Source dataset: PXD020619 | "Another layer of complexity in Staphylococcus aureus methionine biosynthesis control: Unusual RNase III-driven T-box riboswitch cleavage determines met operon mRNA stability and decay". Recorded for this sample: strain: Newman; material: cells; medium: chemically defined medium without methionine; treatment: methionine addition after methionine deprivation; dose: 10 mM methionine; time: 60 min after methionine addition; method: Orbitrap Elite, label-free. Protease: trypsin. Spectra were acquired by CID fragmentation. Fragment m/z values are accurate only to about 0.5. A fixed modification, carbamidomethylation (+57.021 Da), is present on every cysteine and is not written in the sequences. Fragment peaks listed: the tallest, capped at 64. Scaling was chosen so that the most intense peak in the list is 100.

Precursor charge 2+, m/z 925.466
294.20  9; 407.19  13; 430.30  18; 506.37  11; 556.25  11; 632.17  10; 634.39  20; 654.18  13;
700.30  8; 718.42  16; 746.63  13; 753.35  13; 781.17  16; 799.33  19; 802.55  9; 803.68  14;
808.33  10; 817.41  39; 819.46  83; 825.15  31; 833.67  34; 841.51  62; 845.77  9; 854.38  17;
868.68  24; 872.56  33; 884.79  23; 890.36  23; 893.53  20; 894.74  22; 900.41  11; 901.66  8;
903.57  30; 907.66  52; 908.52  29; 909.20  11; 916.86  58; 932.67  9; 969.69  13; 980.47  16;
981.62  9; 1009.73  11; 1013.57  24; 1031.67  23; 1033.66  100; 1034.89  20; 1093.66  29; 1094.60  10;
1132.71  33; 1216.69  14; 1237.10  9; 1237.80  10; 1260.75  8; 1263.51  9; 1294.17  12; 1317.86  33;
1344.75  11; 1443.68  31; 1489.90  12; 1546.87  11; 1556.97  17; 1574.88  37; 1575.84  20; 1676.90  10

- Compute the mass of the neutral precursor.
  That works out to 1848.917 Da: (m/z − 1.00728) × 2.

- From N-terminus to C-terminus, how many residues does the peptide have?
  Length: 18 residues.

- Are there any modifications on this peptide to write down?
  Yes. To report: oxidation on M3 and oxidation on M17.

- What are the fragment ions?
  y9: 1033.66
y7: 819.46
precursor-H2O 2+: 916.86
b9: 817.41
y10: 1132.71
y12: 1317.86
b15: 1443.68
b11-H2O: 1013.57
b11: 1031.67
y5: 634.39
b9-H2O: 799.33
b16: 1556.97
y15 2+: 781.17
b8: 718.42
b13: 1216.69
y3: 407.19
y14: 1489.90
b14: 1344.75
b10-H2O: 900.41
y4: 506.37
y2: 294.20
y8: 932.67
y7-NH3: 802.55
y11: 1260.75
b8-H2O: 700.30

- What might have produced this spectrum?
  #1 AAM(ox)AGDGQVTLGQQVIM(ox)K [confident]

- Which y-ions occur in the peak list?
  y2, y3, y4, y5, y7, y8, y9, y10, y11, y12, y14 and y15.

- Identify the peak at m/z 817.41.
  Peak m/z 817.41 -> b9: the first 9 residues (AAMAGDGQV), charge 1+.

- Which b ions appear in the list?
  b8, b9, b11, b13, b14, b15 and b16.